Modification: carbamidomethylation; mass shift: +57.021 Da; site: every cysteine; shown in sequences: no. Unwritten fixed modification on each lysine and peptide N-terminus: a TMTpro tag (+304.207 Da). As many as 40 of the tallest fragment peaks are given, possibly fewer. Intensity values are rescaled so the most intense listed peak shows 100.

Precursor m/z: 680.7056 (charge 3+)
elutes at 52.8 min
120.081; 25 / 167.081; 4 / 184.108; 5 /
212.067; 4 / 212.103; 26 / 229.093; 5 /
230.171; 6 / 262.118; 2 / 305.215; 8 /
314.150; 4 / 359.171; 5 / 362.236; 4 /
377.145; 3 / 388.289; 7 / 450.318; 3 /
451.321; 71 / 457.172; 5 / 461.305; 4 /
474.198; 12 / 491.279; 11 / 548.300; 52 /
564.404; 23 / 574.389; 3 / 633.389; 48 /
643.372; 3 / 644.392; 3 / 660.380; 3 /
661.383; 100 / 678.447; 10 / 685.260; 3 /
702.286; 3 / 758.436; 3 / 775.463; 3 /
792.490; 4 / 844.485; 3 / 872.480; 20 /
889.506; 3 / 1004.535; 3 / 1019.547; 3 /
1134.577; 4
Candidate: GEGLPNFDNNNIK
Probability correct: 0.99
Mods: only the fixed ones
Elemental formula: C77[13C]14H144N20[15N]4O28
Theoretical neutral mass: 2039.0933 Da
Mass error: +0.8 ppm
Share of listed intensity explained: 90%
Bond coverage: 12 of 12
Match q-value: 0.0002
Protein's organism: Homo sapiens
Precursor neutral mass: 2039.095 Da
Order not shown by the fragments: none
Annotation:
120.081; 25 immonium F / 167.081; 4 ? / 184.108; 5 int PN-CO /
212.067; 4 ? / 212.103; 26 int PN / 229.093; 5 int NN /
230.171; 6 ? / 262.118; 2 int NF / 305.215; 8 tag ion /
314.150; 4 ? / 359.171; 5 int PNF / 362.236; 4 b1 /
377.145; 3 int NFD / 388.289; 7 ? / 450.318; 3 ? /
451.321; 71 y1 / 457.172; 5 ? / 461.305; 4 ? /
474.198; 12 int PNFD / 491.279; 11 b2 / 548.300; 52 b3 /
564.404; 23 y2 / 574.389; 3 ? / 633.389; 48 a4 /
643.372; 3 b4-H2O / 644.392; 3 ? / 660.380; 3 ? /
661.383; 100 b4 / 678.447; 10 y3 / 685.260; 3 ? /
702.286; 3 int PNFDNN / 758.436; 3 b5 / 775.463; 3 y4-NH3 /
792.490; 4 y4 / 844.485; 3 a6 / 872.480; 20 b6 /
889.506; 3 y5-NH3 / 1004.535; 3 y6-NH3 / 1019.547; 3 b7 /
1134.577; 4 b8

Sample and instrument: The sample analysed here came from Homo sapiens. Sample details: material: cells. For digestion, trypsin was used. Method used for fragmentation: HCD.